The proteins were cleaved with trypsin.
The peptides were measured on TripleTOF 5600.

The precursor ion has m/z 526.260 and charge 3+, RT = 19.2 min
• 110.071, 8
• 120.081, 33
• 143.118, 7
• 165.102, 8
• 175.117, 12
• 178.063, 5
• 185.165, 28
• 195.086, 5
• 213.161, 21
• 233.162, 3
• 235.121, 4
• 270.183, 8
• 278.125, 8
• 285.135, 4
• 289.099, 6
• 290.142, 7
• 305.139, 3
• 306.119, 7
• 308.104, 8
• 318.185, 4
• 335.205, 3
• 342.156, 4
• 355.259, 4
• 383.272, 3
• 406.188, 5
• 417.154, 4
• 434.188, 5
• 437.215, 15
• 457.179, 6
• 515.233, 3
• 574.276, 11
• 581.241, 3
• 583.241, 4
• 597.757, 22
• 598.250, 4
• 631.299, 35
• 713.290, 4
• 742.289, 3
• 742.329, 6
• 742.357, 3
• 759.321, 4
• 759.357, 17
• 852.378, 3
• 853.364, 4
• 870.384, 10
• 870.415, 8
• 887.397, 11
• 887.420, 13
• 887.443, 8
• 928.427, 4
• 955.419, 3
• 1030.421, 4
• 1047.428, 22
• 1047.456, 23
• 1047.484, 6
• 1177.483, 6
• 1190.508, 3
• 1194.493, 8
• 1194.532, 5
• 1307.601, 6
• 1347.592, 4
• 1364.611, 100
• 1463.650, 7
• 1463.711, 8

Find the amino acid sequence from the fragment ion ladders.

For precursor m/z 526.260 and charge 3+: neutral mass 1575.758 Da.

y ions, from the C-terminus, starting at water plus a proton (19.018):
y1 175.117: +156.099 = R
y2 290.142: +115.025 = D
y3 437.215: +147.073 = F
y4 574.276: +137.061 = H
y5 631.299: +57.023 = G
y6 759.357: +128.058 = Q
y7 887.420: +128.063 = Q
y8 1047.456: +160.036 = C(+57.02)
y10 1307.601: +260.145 = a mass that would fit F + L/I
y11 1364.611: +57.010 = G
Remainder from the last y ion to MH+: 212.15 = a mass that would fit L/I + V

b series, N-terminal residue first, counted from a proton (1.007):
b2 213.161: +212.154 = a mass that would fit L/I + V
b3 270.183: +57.022 = G
b4 383.272: +113.089 = L/I

From b 383.272, y 1047.456 and the neutral mass: 147.04 = F

So far the sequence reads (212.154 Da)GLFC(+57.02)QQGHFDR, with masses in place of the unread parts. I and L are not distinguished.

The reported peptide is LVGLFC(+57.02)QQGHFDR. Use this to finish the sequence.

212.154 Da is LV, whose residues add up to 212.152.
The whole peptide comes to 1575.762 Da, against 1575.758 measured.

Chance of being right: 99%
Annotated peaks:
- immonium H, 110.071
- immonium F, 120.081
- y1, 175.117
- a2, 185.165
- b2, 213.161
- b3, 270.183
- internal HF, 285.135
- internal C(+57.02)Q, 289.099
- y2, 290.142
- internal GLF, 318.185
- internal GHF, 342.156
- b4, 383.272
- y3, 437.215
- y4, 574.276
- y9++, 597.757
- y5, 631.299
- y6-NH3, 742.329
- y6, 759.357
- y7-NH3, 870.384
- y7, 887.420
- y8-NH3, 1030.421
- y8, 1047.456
- y9-NH3, 1177.483
- y9, 1194.493
- y10, 1307.601
- y11-NH3, 1347.592
- y11, 1364.611
- y12, 1463.711